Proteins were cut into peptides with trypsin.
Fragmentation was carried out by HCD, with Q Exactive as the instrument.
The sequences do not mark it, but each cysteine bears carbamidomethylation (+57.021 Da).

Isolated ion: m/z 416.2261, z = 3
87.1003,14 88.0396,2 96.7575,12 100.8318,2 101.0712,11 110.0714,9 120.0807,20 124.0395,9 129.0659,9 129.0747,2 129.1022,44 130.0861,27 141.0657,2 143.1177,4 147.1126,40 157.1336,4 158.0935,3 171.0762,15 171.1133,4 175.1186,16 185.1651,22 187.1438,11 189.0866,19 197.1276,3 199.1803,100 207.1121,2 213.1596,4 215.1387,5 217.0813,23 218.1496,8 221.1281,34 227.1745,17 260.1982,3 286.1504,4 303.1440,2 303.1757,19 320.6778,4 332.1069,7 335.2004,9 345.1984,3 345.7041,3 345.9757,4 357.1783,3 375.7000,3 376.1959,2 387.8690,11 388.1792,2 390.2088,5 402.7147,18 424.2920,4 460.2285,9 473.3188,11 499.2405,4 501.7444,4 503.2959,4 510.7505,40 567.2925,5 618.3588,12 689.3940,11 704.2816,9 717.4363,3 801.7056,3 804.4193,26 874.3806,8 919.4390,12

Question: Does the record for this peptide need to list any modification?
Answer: No, nothing to report.

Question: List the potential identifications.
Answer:
- LITDDTDRVAK: 99%

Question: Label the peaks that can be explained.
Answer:
199.1803	a2
129.1022	y1-18
147.1126	y1
510.7505	y9^2+
130.0861	y1-17
804.4193	y7
217.0813	internal TD
189.0866	internal TD-28
402.7147	y7^2+
227.1745	b2
919.4390	y8
187.1438	internal IT-28
473.3188	y4
689.3940	y6
460.2285	y8^2+
218.1496	y2
332.1069	internal TDD
215.1387	internal IT
567.2925	y10^2+
501.7444	y9-18^2+
143.1177	internal VA-28
171.1133	internal VA
197.1276	internal IT-18
345.1984	y6^2+
88.0396	Imm-D